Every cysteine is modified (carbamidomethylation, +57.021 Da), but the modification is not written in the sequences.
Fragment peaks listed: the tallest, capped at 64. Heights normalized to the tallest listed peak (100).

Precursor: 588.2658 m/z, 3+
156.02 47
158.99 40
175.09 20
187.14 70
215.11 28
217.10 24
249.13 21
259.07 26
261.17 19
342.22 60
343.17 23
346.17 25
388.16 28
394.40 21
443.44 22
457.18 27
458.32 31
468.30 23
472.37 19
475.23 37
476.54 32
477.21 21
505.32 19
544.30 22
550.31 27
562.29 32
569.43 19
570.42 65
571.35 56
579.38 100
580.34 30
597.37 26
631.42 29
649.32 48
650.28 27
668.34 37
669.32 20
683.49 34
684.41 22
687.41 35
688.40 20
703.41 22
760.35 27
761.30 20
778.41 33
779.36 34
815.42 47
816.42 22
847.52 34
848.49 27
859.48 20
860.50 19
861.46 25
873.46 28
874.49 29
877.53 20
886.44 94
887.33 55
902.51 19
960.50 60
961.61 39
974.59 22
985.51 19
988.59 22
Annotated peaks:
156.02  y1 +H
342.22  y2 +W
505.32  y3 +Y
562.29  y4 +G
649.32  y5 +S
778.41  y6 +E
877.53  y7 +V
468.30  b4
597.37  b5 +E
668.34  b6 +A
815.42  b7 +F
886.44  b8 +A
985.51  b9 +V
544.30  y4-H2O
760.35  y6-H2O
158.99  imm(W)
650.28  y5 iso1
669.32  b6 iso1
816.42  b7 iso1
887.33  b8 iso1
Potential peptides:
1. TQTHEAFAVESGYWH [99%]
Intensity explained: 35% | Bond coverage: 11 of 14 | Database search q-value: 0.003 | Neutral mass: 1761.776 Da | Cleavage: one end was not made by the enzyme

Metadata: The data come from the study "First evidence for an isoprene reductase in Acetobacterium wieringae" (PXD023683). The sample: organism: enrichment culture (Acetobacterium wieringae and Comamonas sp.); material: cells; medium: H2/bicarbonate minimal medium; treatment: isoprene; time: 10 days. The peptides result from digestion with trypsin. Spectra from Orbitrap Fusion Lumos, fragmentation method HCD. Fragments were measured at unit resolution, so match them within 0.5 m/z.